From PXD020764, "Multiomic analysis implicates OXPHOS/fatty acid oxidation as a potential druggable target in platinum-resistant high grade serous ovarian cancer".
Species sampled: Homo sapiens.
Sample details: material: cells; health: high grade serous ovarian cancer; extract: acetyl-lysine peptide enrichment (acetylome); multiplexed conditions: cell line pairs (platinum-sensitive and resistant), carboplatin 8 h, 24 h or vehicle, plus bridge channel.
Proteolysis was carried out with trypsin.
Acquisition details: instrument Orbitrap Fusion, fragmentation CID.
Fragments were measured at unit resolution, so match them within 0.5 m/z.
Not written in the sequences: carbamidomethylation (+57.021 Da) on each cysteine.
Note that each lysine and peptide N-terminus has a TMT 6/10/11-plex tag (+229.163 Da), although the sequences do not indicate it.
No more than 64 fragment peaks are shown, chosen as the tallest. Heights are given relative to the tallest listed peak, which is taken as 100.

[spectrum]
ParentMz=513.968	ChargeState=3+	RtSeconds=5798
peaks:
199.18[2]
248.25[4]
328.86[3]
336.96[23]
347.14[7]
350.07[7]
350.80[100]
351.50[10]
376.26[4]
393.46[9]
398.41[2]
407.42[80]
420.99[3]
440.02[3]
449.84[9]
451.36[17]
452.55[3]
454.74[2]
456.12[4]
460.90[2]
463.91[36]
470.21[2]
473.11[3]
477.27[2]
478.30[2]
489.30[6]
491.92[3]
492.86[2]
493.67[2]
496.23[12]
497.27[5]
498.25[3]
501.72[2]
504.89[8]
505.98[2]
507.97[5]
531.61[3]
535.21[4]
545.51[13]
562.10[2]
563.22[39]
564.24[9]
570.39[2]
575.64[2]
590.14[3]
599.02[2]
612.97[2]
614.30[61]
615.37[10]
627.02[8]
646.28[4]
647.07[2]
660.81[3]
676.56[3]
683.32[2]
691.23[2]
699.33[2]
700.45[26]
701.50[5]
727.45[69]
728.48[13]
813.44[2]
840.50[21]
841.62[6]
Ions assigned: y3 +YLR = 451.36; y4 +Y = 614.30; y5 +L = 727.45; y6 +L = 840.50; y7++ +H = 489.30; b3 +IGY = 563.22; b4 +H = 700.45; b4++ = 350.80; b5++ +L = 407.42; b6++ +L = 463.91; b7++ +Y = 545.51; b8++ +Y = 627.02; y3 13C = 452.55; b3 13C = 564.24; y4 13C = 615.37; b4 13C = 701.50; y5 13C = 728.48; y6 13C = 841.62
Candidate peptides:
1. IGYHLLYYLR: firm
Mods: only the fixed ones
Calculated mass: 1538.8812 Da
Explained intensity: 74%
Bonds covered: 6 of 9
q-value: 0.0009